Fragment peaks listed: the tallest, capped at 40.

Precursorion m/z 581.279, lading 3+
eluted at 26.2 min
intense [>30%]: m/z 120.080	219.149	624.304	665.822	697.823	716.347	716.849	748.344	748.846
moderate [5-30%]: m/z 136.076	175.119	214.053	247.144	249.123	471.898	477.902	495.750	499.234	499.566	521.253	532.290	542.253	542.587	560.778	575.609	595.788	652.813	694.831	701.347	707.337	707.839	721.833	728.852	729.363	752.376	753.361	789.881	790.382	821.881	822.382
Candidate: VFTM(ox)GAENSRSELER
Confidence: 99%
Modified residues: oxidation on M4 | Bonds covered: 7 of 14 | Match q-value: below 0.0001
Peak labels:
- F immonium, 120.08
- y1, 175.12
- a2, 219.15
- b2, 247.14
- internal FT, 249.12
- y8 2+, 495.75
- y13 3+, 499.23
- y13 3+ iso1, 499.57
- parent-NH3 3+, 575.61
- y10 2+, 595.79
- y11 2+, 624.30
- y12-CH4SO 2+, 665.82
- y12 2+, 697.82
- y13-CH4SO 2+, 716.35
- y13-CH4SO 2+ iso1, 716.85
- y13 2+, 748.34
- y13 2+ iso1, 748.85
- y14-CH4SO 2+, 789.88
- y14-CH4SO 2+ iso1, 790.38
- y14 2+, 821.88
- y14 2+ iso1, 822.38

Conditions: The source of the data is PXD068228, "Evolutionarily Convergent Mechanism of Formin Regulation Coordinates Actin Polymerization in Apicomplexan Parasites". The sample is from Toxoplasma gondii ME49. Experimental condition: strain: ME49; extract: in-gel tryptic digest. Peptides were produced with trypsin as the protease. Measurements were performed with Orbitrap Eclipse as the instrument.